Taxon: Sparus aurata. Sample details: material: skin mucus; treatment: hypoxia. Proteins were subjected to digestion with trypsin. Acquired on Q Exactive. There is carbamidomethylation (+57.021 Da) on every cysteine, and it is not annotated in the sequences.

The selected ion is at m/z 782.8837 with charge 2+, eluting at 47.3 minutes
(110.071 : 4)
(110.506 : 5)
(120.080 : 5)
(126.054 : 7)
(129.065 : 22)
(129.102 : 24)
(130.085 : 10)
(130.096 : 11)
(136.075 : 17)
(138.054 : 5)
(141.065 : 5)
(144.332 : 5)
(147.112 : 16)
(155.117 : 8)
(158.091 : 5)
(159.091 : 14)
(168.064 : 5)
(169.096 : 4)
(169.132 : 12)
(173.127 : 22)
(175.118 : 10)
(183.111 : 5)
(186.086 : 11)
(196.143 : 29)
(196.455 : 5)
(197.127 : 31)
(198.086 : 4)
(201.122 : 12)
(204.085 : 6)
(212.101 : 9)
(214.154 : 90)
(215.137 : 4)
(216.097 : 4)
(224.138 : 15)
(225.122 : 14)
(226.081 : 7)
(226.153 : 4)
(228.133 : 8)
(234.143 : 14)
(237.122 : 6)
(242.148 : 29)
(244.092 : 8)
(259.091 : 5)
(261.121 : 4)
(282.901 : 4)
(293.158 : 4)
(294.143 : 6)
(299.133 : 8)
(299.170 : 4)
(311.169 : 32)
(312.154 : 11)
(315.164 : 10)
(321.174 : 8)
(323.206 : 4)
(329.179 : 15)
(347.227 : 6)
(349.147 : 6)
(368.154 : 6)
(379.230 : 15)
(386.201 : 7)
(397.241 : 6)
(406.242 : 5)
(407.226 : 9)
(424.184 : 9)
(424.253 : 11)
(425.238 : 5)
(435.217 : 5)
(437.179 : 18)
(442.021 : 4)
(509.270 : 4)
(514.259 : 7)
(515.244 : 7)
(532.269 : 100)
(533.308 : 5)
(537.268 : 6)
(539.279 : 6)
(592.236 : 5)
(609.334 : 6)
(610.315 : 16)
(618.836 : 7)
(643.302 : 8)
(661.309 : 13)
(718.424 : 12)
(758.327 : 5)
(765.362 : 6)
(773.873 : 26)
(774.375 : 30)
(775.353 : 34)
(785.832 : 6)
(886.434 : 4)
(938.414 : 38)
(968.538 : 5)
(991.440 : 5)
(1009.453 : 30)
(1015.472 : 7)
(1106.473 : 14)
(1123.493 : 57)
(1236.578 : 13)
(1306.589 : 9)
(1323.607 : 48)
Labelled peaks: 147.112 y1 +K; 234.143 y2 +S; 321.174 y3 +S; 435.217 y4 +N; 532.269 y5 +P; 661.309 y6 +E; 775.353 y7 +N; 938.414 y8 +Y; 1009.453 y9 +A; 1123.493 y10 +N; 1236.578 y11 +I; 1323.607 y12 +S; 242.148 b2 +QI; 329.179 b3 +S; 129.102 y1-H2O; 130.085 y1-NH3; 514.259 y5-H2O; 515.244 y5-NH3; 643.302 y6-H2O; 758.327 y7-NH3; 991.440 y9-H2O; 1106.473 y10-NH3; 1306.589 y12-NH3; 224.138 b2-H2O; 225.122 b2-NH3; 311.169 b3-H2O; 312.154 b3-NH3; 424.253 b4-H2O; 425.238 b4-NH3; 539.279 b5-NH3; 609.334 b6-H2O; 610.315 b6-NH3; 886.434 b8-H2O; 1015.472 b9-H2O; 214.154 a2; 773.873 prec-H2O²⁺; 158.091 int NA-CO; 173.127 int IS-CO; 183.111 int IS-H2O; 186.086 int NA; 201.122 int IS; 212.101 int PN; 216.097 int NE-CO; 226.081 int NE-H2O; 228.133 int IN; 244.092 int NE; 299.133 int PNS; 299.170 int INA; 315.164 int SIN; 349.147 int NAY; 386.201 int SINA; 136.075 Imm-Y; 774.375 prec-H2O²⁺ iso1
Peptide: QISINAYNEPNSSK, 99%
Monoisotopic mass: 1563.7529 Da
Intensity explained: 71%
Bonds covered: 12 of 13
Protein match: SNF2 related chromatin remodeling ATPase 5 (SMARCA1, A0A671UXN3)
Residues: 521-534
Measured neutral mass: 1563.753 Da